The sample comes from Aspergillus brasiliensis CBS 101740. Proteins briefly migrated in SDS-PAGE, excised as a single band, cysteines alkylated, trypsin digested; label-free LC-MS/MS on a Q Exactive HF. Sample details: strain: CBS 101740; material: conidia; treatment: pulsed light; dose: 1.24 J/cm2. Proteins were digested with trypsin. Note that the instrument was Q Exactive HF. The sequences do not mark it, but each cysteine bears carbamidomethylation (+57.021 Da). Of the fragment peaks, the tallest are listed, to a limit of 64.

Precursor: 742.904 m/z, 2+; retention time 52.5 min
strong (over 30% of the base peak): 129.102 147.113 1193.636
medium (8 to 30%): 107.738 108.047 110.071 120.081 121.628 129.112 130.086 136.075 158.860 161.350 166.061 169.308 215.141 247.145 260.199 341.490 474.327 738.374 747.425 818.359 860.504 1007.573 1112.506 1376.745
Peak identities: 147.113 y1; 260.199 y2; 474.327 y4; 747.425 y7; 860.504 y8; 1007.573 y9; 1193.636 y11; 738.374 b6; 1112.506 b10; 129.102 y1-H2O; 130.086 y1-NH3; 120.081 imm. F; 136.075 imm. Y
Suggested sequence: KYDAFLASDTLIK
Confidence: 0.99
Modified residues: none
Elemental formula: C69H109N15O21
Theoretical neutral mass: 1483.7922 Da
Explained intensity: 63%
Bond coverage: 8 of 12
Protein's organism: Aspergillus brasiliensis
Precursor neutral mass: 1483.793 Da
Order not shown by the fragments: K1-Y2, D3-A4, A7-D9